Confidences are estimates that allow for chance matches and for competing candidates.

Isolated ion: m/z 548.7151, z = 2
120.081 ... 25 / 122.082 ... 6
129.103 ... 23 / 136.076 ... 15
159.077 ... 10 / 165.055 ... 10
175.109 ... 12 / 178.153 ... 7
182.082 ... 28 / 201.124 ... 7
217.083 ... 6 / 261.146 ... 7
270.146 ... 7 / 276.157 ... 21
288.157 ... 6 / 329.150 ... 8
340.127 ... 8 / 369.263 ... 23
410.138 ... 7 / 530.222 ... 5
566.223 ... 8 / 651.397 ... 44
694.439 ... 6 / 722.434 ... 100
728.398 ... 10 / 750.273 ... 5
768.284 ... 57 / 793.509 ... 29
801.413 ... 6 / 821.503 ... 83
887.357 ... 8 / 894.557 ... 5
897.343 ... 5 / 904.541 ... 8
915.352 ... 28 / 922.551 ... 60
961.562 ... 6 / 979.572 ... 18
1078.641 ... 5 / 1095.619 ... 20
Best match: HSDPESDFY, confident, 99%
Modified residues: none
Elemental formula: C48H61N11O19
Mass error: +1.0 ppm
Explained intensity: 26%
Backbone bonds with an ion: 4 of 8
Measured neutral mass: 1095.416 Da
Assigned peaks: 120.081: imm. F, 136.076: imm. Y, 182.082: y1, 329.150: y2, 340.127: b3, 566.223: b5, 750.273: b7-H2O, 768.284: b7, 887.357: a8, 897.343: b8-H2O, 915.352: b8
Another precursor seems to contribute: RVLPGQAVTGV, 2+, precursor 548.83. Ions: 175.109: y2, 276.157: y3, 369.263: b3, 651.397: b6, 722.434: b7, 728.398: y8, 821.503: b8, 922.551: b9, 979.572: b10

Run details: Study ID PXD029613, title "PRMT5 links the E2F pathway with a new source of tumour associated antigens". organism=Homo sapiens. The spectra come from peptides that were not subjected to protease digestion. Data acquired on Orbitrap Fusion Lumos.